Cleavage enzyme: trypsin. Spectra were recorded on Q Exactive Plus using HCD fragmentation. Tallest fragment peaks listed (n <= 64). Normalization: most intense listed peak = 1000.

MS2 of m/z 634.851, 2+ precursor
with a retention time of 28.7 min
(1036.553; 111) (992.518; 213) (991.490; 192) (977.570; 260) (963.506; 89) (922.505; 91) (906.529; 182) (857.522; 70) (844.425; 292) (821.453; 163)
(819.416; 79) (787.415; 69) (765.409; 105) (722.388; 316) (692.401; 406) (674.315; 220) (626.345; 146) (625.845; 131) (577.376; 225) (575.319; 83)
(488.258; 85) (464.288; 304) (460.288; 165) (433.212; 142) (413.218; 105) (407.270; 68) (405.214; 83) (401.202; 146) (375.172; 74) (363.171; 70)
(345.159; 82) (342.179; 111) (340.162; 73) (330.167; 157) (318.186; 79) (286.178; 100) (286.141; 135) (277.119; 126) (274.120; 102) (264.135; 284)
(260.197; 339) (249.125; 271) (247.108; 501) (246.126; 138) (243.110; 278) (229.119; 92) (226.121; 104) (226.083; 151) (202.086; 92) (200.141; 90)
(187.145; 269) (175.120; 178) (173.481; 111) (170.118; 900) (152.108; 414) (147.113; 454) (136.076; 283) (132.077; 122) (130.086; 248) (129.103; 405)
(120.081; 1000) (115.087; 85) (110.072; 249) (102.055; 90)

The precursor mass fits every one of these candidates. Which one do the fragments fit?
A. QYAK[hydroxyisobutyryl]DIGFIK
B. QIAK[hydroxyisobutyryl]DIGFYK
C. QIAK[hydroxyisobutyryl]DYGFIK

Selected: A, QYAK[hydroxyisobutyryl]DIGFIK. b and y ion matches: 9 for A, 1 for B and 4 for C.

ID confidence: probable, 90%
Interpreted peaks: 147.113 [y_1 +K], 260.197 [y_2 +I], 407.270 [y_3 +F], 464.288 [y_4 +G], 577.376 [y_5 +I], 692.401 [y_6 +D], 906.529 [y_7 +K[hydroxyisobutyryl]], 977.570 [y_8 +A], 363.171 [b_3 +QYA], 129.103 [y_1-H2O], 130.086 [y_1-NH3], 274.120 [b_2-H2O], 345.159 [b_3-H2O], 674.315 [b_5-H2O], 844.425 [b_7-H2O], 991.490 [b_8-H2O], 264.135 [a_2], 625.845 [p-H2O²⁺], 229.119 [int. DI], 286.141 [int. DIG], 286.178 [int. AK[hydroxyisobutyryl]], 330.167 [int. K[hydroxyisobutyryl]D], 401.202 [int. AK[hydroxyisobutyryl]D], 433.212 [int. DIGF], 120.081 [immonium F], 136.076 [immonium Y], 626.345 [p-H2O²⁺+i]